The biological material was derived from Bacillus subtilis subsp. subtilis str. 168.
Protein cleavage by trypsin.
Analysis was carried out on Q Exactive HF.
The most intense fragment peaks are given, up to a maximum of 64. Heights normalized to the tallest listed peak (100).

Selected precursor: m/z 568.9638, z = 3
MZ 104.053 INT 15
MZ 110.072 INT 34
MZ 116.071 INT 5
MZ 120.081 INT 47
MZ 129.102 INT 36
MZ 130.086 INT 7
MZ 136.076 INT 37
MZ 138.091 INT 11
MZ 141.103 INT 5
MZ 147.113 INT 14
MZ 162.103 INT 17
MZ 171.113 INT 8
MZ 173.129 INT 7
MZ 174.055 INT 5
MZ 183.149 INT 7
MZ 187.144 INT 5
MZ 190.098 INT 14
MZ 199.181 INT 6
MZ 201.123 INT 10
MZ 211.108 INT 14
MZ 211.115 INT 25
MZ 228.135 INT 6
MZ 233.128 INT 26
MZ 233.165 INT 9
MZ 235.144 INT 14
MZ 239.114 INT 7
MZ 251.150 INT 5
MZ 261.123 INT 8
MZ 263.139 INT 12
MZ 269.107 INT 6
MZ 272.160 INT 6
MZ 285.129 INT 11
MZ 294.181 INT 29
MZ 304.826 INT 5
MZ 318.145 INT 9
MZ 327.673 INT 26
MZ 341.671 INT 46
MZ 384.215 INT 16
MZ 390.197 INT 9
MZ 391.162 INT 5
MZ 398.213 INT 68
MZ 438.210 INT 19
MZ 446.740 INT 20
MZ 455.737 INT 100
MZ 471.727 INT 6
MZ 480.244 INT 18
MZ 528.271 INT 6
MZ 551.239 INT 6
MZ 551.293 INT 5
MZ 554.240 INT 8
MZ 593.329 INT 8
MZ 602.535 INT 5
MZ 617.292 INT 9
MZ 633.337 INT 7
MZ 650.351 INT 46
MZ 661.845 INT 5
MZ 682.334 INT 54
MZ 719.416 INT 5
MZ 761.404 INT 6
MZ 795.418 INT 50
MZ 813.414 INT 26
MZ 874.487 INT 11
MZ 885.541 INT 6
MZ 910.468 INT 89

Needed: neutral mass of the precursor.
1703.870 Da, where the mass equals 3 times (m/z − 1.00728).

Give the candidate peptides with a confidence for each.
KGDHMLLPYGLGEFK
Match probability: 99%

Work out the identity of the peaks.
M immonium at 104.053, H immonium at 110.072, F immonium at 120.081, y1-H2O at 129.102, y1-NH3 at 130.086, Y immonium at 136.076, y1 at 147.113, internal-GL at 171.113, internal-GLG at 228.135, internal-PY-CO at 233.128, internal-PY at 261.123, internal-HM at 269.107, b5++ at 285.129, y2 at 294.181, internal-PYG at 318.145, b6++ at 341.671, b7++ at 398.213, b4 at 438.210, b8++ at 446.740, y8++ at 455.737, y4 at 480.244, b9++ at 528.271, b5-H2O at 551.239, y5 at 593.329, internal-PYGLGE at 617.292, y6 at 650.351, b6 at 682.334, b7 at 795.418, y7 at 813.414, y8 at 910.468

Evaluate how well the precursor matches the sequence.
The computed m/z is 568.9641; the error is therefore -0.6 ppm.

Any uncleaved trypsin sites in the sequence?
1 missed: after K1.